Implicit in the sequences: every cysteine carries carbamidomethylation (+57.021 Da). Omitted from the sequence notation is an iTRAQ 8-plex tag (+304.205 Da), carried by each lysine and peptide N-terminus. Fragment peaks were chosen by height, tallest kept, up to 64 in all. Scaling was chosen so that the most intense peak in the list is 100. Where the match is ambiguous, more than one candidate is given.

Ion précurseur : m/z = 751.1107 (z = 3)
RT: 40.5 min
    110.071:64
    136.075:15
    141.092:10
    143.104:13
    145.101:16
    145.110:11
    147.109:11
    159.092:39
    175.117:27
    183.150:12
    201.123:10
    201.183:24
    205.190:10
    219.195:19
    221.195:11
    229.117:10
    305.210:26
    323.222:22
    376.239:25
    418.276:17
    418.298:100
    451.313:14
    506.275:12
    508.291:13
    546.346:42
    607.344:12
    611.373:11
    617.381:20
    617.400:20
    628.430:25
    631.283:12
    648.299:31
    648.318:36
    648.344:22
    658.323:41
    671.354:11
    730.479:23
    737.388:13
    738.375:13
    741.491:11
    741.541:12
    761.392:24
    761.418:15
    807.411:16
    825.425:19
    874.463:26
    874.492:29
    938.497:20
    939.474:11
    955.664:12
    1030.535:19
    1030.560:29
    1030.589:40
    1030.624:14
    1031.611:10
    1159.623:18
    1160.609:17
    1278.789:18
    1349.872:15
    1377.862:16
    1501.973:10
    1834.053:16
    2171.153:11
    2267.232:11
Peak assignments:
- y1 +R, 175.12
- y6, 648.32
- y7 +L, 761.39
- y8 +L, 874.49
- y10 +GV, 1030.56
- y11 +E, 1159.62
- y17, 1834.05
- b1 +L, 418.30
- b3 +PL, 628.43
- b6 +LLT, 955.66
- b8 2+ +HE, 611.37
- b9 +G, 1278.79
- b10 +V, 1377.86
- y6-NH3, 631.28
- imm(H), 110.07
Leading candidate: LPLLLTHEGVLLPGSTMR 99%
Mods: only the fixed ones | Molecular formula: C95[13C]7H175N26[15N]O27S | Precursor mass error: +1.2 ppm | Explained intensity: 34% | Bond coverage: 10 of 17 | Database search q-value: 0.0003 | Source protein: Lon protease homolog 2, peroxisomal (LONP2, A0ABI7W5S6) | Protein positions: 13-30 | Taxon: Felis catus | Precursor neutral mass: 2250.310 Da

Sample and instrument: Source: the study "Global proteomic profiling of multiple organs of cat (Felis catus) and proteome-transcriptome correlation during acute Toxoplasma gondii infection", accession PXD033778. The sample under study is from Felis catus. The sample: time: 7 days post-infection. The proteins underwent trypsin digestion. The experiment used TripleTOF 5600 as its mass spectrometer.